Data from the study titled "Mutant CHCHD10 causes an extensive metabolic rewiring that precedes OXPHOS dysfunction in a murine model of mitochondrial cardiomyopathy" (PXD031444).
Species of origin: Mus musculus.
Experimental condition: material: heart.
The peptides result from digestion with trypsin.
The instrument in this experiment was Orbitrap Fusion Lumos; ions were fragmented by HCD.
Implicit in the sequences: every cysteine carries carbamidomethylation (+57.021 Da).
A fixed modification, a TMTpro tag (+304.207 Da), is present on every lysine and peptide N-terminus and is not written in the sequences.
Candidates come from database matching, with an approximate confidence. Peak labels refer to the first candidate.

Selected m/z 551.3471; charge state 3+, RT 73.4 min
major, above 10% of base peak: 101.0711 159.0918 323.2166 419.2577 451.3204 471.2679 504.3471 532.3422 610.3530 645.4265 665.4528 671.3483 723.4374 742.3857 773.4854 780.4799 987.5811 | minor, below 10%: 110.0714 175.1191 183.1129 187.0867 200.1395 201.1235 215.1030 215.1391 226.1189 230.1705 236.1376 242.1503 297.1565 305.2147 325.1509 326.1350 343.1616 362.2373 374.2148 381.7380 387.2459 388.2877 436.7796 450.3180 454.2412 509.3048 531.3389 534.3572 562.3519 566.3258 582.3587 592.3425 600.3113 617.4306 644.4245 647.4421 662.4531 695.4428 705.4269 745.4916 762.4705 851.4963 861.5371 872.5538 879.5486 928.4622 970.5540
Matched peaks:
ion	m/z
y1 +K	451.32
y3 +LT	665.45
y4 +D	780.48
y5 +V	879.55
b1 +N	419.26
b2 +L	532.34
b3 +L	645.43
b4 +Q	773.49
b5 +V	872.55
b6 +D	987.58
y2-H2O	534.36
y3-H2O	647.44
y4-H2O	762.47
y4-H2O^2	381.74
y5-H2O	861.54
b6-NH3	970.55
a2	504.35
a3	617.43
a4	745.49
int VD	215.10
int LT	215.14
int LQ	242.15
int QVD	343.16
Q immonium	101.07
whole tag	305.21
Suggested sequence: NLLQVDLTK 0.99
PTMs: only the fixed ones; Chemical formula: C62[13C]14H132N14[15N]4O21; Precursor error: +1.8 ppm; Explained intensity: 60%; Cleavages seen: 7 of 8; Precursor neutral mass: 1651.019 Da
Likely co-fragmented peptide: GFTLWAAEPGAAR [z=3] - y1 175.12, y4 374.21, y5 471.27, b2 509.30, y6 600.31, b3 610.35, y7 671.35, b4 723.44, y8 742.39, y9 928.46